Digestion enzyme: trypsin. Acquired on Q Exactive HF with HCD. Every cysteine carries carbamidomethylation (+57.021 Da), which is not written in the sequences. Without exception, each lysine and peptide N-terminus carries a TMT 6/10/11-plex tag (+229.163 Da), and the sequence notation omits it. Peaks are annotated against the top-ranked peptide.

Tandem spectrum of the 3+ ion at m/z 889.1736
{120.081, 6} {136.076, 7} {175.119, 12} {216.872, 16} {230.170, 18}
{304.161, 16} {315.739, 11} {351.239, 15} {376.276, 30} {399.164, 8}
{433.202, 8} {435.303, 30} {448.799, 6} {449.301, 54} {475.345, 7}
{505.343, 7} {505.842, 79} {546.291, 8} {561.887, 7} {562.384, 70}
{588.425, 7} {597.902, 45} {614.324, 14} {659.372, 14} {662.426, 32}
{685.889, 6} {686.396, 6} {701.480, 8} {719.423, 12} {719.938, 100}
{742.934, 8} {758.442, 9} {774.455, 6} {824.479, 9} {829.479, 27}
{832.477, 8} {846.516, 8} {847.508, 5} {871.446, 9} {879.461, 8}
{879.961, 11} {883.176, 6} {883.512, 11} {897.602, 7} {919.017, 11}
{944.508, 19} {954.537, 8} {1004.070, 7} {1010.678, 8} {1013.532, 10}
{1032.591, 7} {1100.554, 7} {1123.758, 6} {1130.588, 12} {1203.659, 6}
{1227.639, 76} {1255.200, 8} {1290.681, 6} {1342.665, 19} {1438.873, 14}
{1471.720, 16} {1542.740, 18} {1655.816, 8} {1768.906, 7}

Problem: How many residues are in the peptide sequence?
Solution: Residues: 19.

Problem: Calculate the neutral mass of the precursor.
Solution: Subtract 1.00728 from the m/z and multiply the result by 3: 2664.499 Da.

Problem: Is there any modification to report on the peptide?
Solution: The answer is no.

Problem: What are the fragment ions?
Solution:
175.119 → y1+
304.161 → y2+
433.202 → y3+
546.291 → y4+
659.372 → y5+
758.442 → y6+
829.479 → y7+
944.508 → y8+
1130.588 → y9+
1227.639 → y10+
614.324 → y10++
1342.665 → y11+
1471.720 → y12+
1542.740 → y13+
1655.816 → y14+
1768.906 → y15+
701.480 → b2+
351.239 → b2++
897.602 → b4+
449.301 → b4++
1010.678 → b5+
505.842 → b5++
1123.758 → b6+
562.384 → b6++
597.902 → b7++
662.426 → b8++
1438.873 → b9+
719.938 → b9++
919.017 → b12++
954.537 → b13++
1004.070 → b14++
883.176 → precursor-H2O+++
399.164 → DPW internal
230.170 → whole tag
883.512 → precursor-H2O+++ 13C

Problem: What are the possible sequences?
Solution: KNPVLLAEDPWDAVLLEER 0.99

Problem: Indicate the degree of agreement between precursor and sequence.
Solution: By calculation the m/z is 889.1704, which means an error of +3.6 ppm.